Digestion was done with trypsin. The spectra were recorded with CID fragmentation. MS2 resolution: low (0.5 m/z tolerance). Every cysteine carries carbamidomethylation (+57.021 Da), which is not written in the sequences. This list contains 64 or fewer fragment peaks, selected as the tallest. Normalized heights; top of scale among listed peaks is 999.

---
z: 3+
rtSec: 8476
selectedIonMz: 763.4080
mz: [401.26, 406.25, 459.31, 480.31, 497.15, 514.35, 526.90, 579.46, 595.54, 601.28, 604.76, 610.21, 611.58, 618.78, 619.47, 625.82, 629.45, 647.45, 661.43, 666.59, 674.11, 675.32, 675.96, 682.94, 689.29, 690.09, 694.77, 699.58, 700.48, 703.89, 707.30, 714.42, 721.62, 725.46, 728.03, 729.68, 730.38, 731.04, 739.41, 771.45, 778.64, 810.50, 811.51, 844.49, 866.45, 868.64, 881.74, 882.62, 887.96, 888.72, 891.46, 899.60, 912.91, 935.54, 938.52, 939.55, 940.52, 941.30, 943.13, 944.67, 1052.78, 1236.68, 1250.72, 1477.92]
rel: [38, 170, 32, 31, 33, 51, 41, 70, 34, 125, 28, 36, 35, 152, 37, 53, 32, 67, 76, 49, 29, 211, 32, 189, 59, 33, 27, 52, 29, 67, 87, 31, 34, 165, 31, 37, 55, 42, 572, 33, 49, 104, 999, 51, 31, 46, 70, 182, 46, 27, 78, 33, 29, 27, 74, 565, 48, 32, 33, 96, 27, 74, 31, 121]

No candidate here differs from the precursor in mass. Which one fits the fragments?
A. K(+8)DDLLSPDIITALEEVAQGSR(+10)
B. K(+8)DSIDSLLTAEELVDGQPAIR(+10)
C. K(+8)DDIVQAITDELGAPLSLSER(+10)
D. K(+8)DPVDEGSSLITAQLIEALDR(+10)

Answer: C

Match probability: 99%
Interpreted peaks: 401.26 -> y3; 406.25 -> y7²⁺; 480.31 -> b4; 514.35 -> y4; 526.90 -> y10²⁺; 579.46 -> b5; 601.28 -> y5; 618.78 -> b11²⁺; 675.32 -> b12²⁺; 699.58 -> y13²⁺; 703.89 -> b13²⁺; 707.30 -> b6; 714.42 -> y6; 739.41 -> b14²⁺; 778.64 -> b7; 811.51 -> y7; 844.49 -> b16²⁺; 882.62 -> y8; 891.46 -> b8; 939.55 -> y9; 940.52 -> y9 isotope; 944.67 -> b18²⁺; 1236.68 -> b11; 1477.92 -> b14